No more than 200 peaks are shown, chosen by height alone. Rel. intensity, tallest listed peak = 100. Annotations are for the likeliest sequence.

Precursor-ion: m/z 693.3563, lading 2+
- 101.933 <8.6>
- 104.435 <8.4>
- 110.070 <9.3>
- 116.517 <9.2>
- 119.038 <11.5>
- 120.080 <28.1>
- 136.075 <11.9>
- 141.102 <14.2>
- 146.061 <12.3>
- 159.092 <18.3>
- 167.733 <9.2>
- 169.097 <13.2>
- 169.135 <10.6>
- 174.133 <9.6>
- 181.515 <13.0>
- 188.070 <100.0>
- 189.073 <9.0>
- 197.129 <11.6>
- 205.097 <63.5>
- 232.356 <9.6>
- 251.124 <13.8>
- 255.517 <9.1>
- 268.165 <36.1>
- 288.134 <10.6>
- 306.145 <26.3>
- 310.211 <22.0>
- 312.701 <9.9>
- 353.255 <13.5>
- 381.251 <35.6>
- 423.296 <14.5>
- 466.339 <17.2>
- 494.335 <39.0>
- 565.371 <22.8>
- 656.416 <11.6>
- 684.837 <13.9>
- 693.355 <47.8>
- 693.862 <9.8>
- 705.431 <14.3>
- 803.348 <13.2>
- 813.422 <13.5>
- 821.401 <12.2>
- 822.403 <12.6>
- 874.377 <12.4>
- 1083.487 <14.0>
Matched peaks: 205.097 y1, 693.355 precursor^2, 494.335 b5, 268.165 b3, 381.251 b4, 306.145 y2, 565.371 b6, 310.211 internal PVL, 159.092 immonium W, 466.339 a5, 423.296 internal PVLL, 705.431 b8-H2O, 141.102 a2, 684.837 precursor-NH3^2, 353.255 a4, 169.097 b2, 197.129 internal PV, 288.134 y2-H2O, 169.135 internal PV-CO, 693.862 precursor^2+i
Proposed sequence: APVLLAGTADGNTW
Probability: 0.99
PTMs: none
Molecular formula: C62H96N16O20
Share of listed intensity explained: 55%
Bond coverage: 7 of 13
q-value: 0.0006
Protein: Angio-associated migratory cell protein (AAMP, Q13685)
Protein positions: 186-199
Protein's organism: Homo sapiens
Precursor neutral mass: 1384.698 Da
Peptide ends: one end was not made by the enzyme
Order taken from the database: A1-P2, G7-N12

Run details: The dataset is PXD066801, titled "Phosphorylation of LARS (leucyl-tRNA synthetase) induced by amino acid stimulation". Sample from Homo sapiens. The sample: strain: HEK293T; material: cells; genotype: overexpression of FLAG-tagged LARS; extract: anti-FLAG affinity purification, in-gel digest of LARS band. Digest: trypsin. Which instrument? Orbitrap Eclipse.